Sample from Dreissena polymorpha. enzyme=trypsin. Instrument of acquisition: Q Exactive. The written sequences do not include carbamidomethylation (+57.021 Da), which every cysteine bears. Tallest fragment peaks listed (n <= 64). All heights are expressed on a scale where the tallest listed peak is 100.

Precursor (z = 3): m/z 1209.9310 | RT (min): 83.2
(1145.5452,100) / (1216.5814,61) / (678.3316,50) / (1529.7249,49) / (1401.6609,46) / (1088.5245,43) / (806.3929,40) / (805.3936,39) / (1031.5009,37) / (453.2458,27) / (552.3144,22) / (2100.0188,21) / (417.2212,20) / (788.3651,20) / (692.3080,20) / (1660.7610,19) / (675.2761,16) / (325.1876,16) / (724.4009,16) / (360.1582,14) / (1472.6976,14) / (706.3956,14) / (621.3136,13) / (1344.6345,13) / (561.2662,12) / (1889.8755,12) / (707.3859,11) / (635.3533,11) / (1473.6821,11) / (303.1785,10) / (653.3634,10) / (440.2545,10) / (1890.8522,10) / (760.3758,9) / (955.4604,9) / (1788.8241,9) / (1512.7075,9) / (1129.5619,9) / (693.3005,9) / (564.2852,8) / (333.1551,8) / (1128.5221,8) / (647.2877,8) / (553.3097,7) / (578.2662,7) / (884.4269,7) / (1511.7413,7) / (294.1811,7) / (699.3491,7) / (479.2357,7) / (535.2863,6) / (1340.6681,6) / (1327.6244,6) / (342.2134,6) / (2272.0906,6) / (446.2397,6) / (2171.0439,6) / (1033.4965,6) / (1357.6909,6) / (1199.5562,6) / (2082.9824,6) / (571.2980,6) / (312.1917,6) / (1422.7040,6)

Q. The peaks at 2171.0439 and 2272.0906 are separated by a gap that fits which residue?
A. The spacing of 101.0467 matches threonine (T), whose residue mass is 101.0477.

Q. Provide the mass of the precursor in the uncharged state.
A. A neutral mass of 3626.771 Da follows from (m/z − 1.00728) × 3.

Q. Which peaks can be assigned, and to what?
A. [(1145.5452, "y11"), (1216.5814, "y12"), (678.3316, "y6"), (1529.7249, "y16"), (1401.6609, "y14"), (1088.5245, "y10"), (806.3929, "y7"), (805.3936, "b7"), (1031.5009, "y9"), (453.2458, "internal PNLQ"), (552.3144, "internal PNLQV"), (2100.0188, "y21"), (417.2212, "y3"), (788.3651, "b7-NH3"), (692.3080, "b6"), (1660.7610, "y17"), (675.2761, "b6-NH3"), (325.1876, "internal NIP"), (360.1582, "b3"), (1472.6976, "y15"), (621.3136, "y5"), (1344.6345, "y13"), (1889.8755, "y19"), (303.1785, "y2"), (653.3634, "internal PNLQVT"), (1788.8241, "y18"), (1512.7075, "y16-NH3"), (1129.5619, "b10"), (564.2852, "y4"), (333.1551, "internal FAN"), (1128.5221, "y11-NH3"), (578.2662, "b5"), (884.4269, "b8-H2O"), (1511.7413, "b14-NH3"), (294.1811, "internal PIT-H2O"), (1327.6244, "y13-NH3"), (2272.0906, "y23"), (446.2397, "internal FANI"), (2171.0439, "y22"), (1199.5562, "y12-NH3"), (2082.9824, "y21-NH3"), (312.1917, "internal PIT")]

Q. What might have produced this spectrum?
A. {"MLDFANIPNLQVTAPITQMGAGQAGGPQQGGFNQR": 0.99}

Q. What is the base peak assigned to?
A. The peak at m/z 1145.5452 belongs to y11, i.e. the last 11 residues (GGPQQGGFNQR), charge 1+.

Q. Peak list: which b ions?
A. b3, b5, b6, b7 and b10.

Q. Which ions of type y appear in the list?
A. y2, y3, y4, y5, y6, y7, y9, y10, y11, y12, y13, y14, y15, y16, y17, y18, y19, y21, y22 and y23.

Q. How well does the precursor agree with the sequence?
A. Calculated m/z 1209.9313 implies an error of -0.3 ppm.